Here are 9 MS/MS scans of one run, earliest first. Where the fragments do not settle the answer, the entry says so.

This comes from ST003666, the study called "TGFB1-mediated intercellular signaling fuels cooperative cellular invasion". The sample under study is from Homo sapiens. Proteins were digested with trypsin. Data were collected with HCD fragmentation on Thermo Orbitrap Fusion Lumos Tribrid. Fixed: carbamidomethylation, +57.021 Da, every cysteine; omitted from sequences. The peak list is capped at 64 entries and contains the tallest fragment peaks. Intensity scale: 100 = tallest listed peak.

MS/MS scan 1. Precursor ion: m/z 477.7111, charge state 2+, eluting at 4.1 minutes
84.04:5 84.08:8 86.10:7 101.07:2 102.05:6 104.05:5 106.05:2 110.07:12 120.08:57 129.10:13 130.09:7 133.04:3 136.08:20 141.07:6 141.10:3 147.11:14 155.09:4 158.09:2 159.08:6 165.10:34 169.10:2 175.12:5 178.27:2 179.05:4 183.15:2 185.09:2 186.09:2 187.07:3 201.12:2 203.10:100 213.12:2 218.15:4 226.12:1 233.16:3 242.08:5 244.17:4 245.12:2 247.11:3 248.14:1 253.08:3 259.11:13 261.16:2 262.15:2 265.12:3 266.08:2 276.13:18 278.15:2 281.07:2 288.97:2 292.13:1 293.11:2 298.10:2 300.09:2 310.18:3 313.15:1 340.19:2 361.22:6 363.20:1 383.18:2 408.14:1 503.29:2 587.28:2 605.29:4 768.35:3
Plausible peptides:
1) GEYEDVSR, moderate
Observed mass: 953.408 Da
Peaks accounted for:
ion	m/z
E-H2O immonium	84.04
E immonium	102.05
Y immonium	136.08
y1-NH3	158.09
a2	159.08
y1	175.12
b2	187.07
y2-NH3	245.12
y2	262.15
y3	361.22
y5-H2O	587.28
y5	605.29
y6	768.35

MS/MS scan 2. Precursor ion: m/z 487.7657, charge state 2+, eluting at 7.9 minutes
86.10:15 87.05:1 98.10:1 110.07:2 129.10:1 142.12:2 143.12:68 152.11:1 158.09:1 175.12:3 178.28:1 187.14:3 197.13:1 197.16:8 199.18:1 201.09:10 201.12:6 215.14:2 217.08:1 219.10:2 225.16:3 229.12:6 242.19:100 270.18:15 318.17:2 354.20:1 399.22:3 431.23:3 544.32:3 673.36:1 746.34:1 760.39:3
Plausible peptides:
1) LTSELANAR, high
Precursor error: -2.5 ppm | Cleavages seen: 5 of 8 | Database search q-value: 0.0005 | Observed mass: 973.517 Da | Residues the ladder does not order: L1-T2, A6-A8
Peaks accounted for:
ion	m/z
L/I immonium	86.10
N immonium	87.05
y1-NH3	158.09
y1	175.12
a2	187.14
b2-H2O	197.13
b2	215.14
y4	431.23
y5	544.32
y6	673.36
y7	760.39

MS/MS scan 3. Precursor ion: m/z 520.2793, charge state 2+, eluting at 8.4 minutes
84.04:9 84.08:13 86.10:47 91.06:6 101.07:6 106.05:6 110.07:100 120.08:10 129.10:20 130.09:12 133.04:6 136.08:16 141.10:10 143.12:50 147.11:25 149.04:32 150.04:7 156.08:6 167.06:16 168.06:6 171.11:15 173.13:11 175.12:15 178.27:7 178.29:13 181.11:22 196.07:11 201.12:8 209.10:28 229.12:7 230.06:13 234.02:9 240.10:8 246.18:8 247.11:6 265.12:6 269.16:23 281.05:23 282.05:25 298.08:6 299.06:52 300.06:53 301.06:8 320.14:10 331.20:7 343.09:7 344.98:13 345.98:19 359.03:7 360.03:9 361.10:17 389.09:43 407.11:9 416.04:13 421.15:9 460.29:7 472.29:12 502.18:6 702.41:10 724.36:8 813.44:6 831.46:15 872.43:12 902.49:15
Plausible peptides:
1) HAELETALR, high
Precursor error: -1.7 ppm | Cleavages seen: 5 of 8 | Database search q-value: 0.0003 | Observed mass: 1038.544 Da | Residues the ladder does not order: L4-E5, T6-L8
Peaks accounted for:
ion	m/z
E-H2O immonium	84.04
L/I immonium	86.10
H immonium	110.07
y1	175.12
a2	181.11
b2	209.10
b3-H2O	320.14
y4	460.29
y6	702.41
y7-H2O	813.44
y7	831.46
y8	902.49

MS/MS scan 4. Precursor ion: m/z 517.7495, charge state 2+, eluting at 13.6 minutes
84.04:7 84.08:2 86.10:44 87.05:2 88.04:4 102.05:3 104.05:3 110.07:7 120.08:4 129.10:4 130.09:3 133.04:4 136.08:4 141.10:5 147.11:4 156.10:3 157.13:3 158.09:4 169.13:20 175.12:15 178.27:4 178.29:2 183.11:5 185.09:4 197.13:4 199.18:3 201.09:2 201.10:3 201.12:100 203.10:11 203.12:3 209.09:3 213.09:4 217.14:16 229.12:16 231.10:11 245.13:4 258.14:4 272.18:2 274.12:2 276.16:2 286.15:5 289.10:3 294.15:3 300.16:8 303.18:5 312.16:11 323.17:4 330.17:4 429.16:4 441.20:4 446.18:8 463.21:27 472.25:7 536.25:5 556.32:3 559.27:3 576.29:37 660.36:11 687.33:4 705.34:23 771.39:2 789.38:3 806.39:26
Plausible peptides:
1) DLTEICQR, very high
Precursor error: -1.7 ppm | Cleavages seen: 6 of 7 | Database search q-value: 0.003 | Observed mass: 1033.484 Da | Residues the ladder does not order: D1-L2
Peaks accounted for:
ion	m/z
E-H2O immonium	84.04
L/I immonium	86.10
a1	88.04
E immonium	102.05
C(cam) immonium	133.04
y1-NH3	158.09
y1	175.12
a2	201.12
internal TE-CO	203.10
internal TE-H2O	213.09
b2	229.12
internal TE	231.10
internal IC	274.12
y2-NH3	286.15
internal CQ	289.10
y2	303.18
b3-H2O	312.16
b3	330.17
b4-H2O	441.20
y3-NH3	446.18
y3	463.21
y4-NH3	559.27
y4	576.29
y5-H2O	687.33
y5	705.34
y6	806.39

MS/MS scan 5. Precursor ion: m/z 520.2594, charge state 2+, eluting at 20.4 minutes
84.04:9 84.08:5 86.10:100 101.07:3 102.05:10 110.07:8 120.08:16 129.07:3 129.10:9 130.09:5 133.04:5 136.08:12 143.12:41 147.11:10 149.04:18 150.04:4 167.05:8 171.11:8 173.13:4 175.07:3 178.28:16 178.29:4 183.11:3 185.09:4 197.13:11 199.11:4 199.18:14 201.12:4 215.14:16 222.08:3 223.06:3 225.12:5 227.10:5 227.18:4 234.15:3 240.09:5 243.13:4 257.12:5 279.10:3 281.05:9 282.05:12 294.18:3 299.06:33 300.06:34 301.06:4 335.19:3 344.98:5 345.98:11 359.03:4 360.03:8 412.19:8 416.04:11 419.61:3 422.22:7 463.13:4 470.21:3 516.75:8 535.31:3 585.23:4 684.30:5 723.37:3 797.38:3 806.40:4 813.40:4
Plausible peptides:
1) ELLVDCYK, high
Precursor error: -1.3 ppm | Cleavages seen: 5 of 7 | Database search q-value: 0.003 | Observed mass: 1038.504 Da | Residues the ladder does not order: E1-L2, C6-Y7
Peaks accounted for:
ion	m/z
E-H2O immonium	84.04
K-NH3 immonium	84.08
L/I immonium	86.10
a1	102.05
y1-H2O	129.10
y1-NH3	130.09
C(cam) immonium	133.04
Y immonium	136.08
y1	147.11
a2	215.14
b2-H2O	225.12
b2	243.13
y3	470.21
y4	585.23
y5	684.30
y6	797.38

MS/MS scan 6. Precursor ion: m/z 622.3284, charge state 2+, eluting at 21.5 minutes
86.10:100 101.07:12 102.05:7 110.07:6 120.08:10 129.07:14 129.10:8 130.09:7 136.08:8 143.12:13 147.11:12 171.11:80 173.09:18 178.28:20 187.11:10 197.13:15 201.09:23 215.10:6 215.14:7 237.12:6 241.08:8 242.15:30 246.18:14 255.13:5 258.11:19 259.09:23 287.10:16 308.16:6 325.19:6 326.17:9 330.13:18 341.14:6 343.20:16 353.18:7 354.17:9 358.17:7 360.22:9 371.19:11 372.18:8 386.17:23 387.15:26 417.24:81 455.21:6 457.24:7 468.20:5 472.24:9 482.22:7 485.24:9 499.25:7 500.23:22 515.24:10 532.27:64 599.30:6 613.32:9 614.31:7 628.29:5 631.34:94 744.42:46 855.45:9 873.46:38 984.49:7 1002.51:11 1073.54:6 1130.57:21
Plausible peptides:
1) IGAEEIVDGNVK, very high
Precursor error: -2.7 ppm | Cleavages seen: 11 of 11 | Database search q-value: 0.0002 | Observed mass: 1242.642 Da | Residues the ladder does not order: none
Peaks accounted for:
ion	m/z
L/I immonium	86.10
internal GA-CO	101.07
E immonium	102.05
internal GA	129.07
y1-H2O	129.10
y1-NH3	130.09
a2	143.12
y1	147.11
b2	171.11
internal AE-CO	173.09
internal VD-CO	187.11
internal AE	201.09
internal VD	215.10
internal EE-H2O	241.08
b3	242.15
y2	246.18
internal GAE	258.11
internal EE	259.09
internal DGN	287.10
internal AEE	330.13
y3-NH3	343.20
b4-H2O	353.18
y3	360.22
b4	371.19
internal VDGN	386.17
internal GAEE	387.15
y4	417.24
a5	472.24
b5-H2O	482.22
b5	500.23
y5-NH3	515.24
y5	532.27
b6	613.32
y6-NH3	614.31
y6	631.34
y7	744.42
y8-H2O	855.45
y8	873.46
y9-H2O	984.49
y9	1002.51
y10	1073.54
y11	1130.57

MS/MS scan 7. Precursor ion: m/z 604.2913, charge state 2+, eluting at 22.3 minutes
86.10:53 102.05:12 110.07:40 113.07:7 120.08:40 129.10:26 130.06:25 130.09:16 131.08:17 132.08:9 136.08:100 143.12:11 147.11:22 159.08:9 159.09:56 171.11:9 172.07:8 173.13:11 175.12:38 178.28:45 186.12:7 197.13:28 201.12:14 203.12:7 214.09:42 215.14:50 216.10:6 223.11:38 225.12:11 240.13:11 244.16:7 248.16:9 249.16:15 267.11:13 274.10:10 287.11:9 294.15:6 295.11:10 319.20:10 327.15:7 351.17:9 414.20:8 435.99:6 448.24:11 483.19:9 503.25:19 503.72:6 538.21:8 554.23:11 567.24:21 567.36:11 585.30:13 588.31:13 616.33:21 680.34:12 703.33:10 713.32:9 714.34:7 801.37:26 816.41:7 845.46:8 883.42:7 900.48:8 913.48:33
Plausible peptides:
1) FM[Oxidation]PLDVQADR, moderate
Observed mass: 1206.568 Da
Peaks accounted for:
ion	m/z
L/I immonium	86.10
F immonium	120.08
y1	175.12
b2	295.11
y8-H2O^2+	448.24
y5	588.31
y6	703.33
y7	816.41
y8	913.48

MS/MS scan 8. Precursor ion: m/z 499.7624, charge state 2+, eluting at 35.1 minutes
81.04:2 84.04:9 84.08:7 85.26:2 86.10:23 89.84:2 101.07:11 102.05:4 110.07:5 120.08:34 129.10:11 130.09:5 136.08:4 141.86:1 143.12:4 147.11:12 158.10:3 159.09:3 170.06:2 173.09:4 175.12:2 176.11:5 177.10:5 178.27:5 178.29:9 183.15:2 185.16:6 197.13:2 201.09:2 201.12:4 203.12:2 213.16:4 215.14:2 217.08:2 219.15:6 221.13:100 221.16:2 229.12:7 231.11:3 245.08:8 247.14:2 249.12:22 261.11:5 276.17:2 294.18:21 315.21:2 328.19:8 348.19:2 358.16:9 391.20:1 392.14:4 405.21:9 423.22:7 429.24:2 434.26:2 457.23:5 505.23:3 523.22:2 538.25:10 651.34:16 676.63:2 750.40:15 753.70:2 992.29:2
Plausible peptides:
1) TFVLDEFK, very high
Precursor error: -1.8 ppm | Cleavages seen: 6 of 7 | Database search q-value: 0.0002 | Observed mass: 997.510 Da | Residues the ladder does not order: T1-F2
Peaks accounted for:
ion	m/z
E-H2O immonium	84.04
K-NH3 immonium	84.08
L/I immonium	86.10
E immonium	102.05
F immonium	120.08
y1-H2O	129.10
y1-NH3	130.09
y1	147.11
internal VL-CO	185.16
internal LD-CO	201.12
internal VL	213.16
internal DE-CO	217.08
internal FV-CO	219.15
a2	221.13
internal LD	229.12
b2-H2O	231.11
internal DE	245.08
internal FV	247.14
b2	249.12
y2-H2O	276.17
y2	294.18
internal VLD	328.19
b3	348.19
internal LDE	358.16
internal DEF	392.14
y3-H2O	405.21
y3	423.22
internal VLDE	457.23
internal LDEF	505.23
y4	538.25
y5	651.34
y6	750.40

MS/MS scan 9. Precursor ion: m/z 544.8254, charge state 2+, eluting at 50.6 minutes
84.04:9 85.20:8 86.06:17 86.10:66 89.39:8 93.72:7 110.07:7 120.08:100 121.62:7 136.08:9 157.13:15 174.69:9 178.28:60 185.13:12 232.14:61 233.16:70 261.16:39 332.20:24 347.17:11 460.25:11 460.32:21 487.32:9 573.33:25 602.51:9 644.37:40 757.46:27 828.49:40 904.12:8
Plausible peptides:
1) FLALALLDGR, very high
Precursor error: -2.5 ppm | Cleavages seen: 7 of 9 | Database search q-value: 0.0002 | Observed mass: 1087.636 Da | Residues the ladder does not order: F1-L2, G9-R10
Peaks accounted for:
ion	m/z
L/I immonium	86.10
F immonium	120.08
internal LA-CO	157.13
internal LA	185.13
y2	232.14
a2	233.16
b2	261.16
b3	332.20
y3	347.17
y4	460.25
y5	573.33
y6	644.37
y7	757.46
y8	828.49